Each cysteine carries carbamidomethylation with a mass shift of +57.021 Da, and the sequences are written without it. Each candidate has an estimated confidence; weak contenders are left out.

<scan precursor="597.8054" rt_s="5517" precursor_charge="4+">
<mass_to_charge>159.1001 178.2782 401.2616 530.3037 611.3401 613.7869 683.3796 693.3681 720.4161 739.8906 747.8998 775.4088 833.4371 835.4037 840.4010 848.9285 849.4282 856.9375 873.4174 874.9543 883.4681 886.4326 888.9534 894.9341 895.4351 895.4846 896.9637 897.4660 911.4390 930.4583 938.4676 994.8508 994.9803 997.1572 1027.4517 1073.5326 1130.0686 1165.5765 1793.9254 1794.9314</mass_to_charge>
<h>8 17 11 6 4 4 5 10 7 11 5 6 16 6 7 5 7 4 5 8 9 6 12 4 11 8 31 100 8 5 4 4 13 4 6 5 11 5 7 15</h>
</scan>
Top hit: NLREYM(+15.99)AEQIYPQLPEHLK (confidence 99%)
PTMs: oxidation on M6
Error: -0.8 ppm
Explained intensity: 28%
Backbone bonds with an ion: 8 of 18
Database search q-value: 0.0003
Residues the ladder does not order: N1-R3, E8-Q9, I10-Q13, L14-L18
Ions assigned: c3 401.26, c4 530.30, z10^2 611.34, c5 693.37, z6 720.42, z12^2 739.89, z13^2 775.41, c13^2 835.40, c6 840.40, z14^2 848.93, z14^2 iso1 849.43, c7 911.44, z15^2 930.46, z16^2 994.98, c18^2 1130.07

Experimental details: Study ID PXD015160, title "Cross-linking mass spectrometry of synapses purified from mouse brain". The biological source of the sample is Mus musculus. The sample: material: hippocampal synaptosomes; treatment: DSSO cross-linking. The enzyme used for digestion was trypsin. Data were collected with ETD fragmentation on LTQ Orbitrap.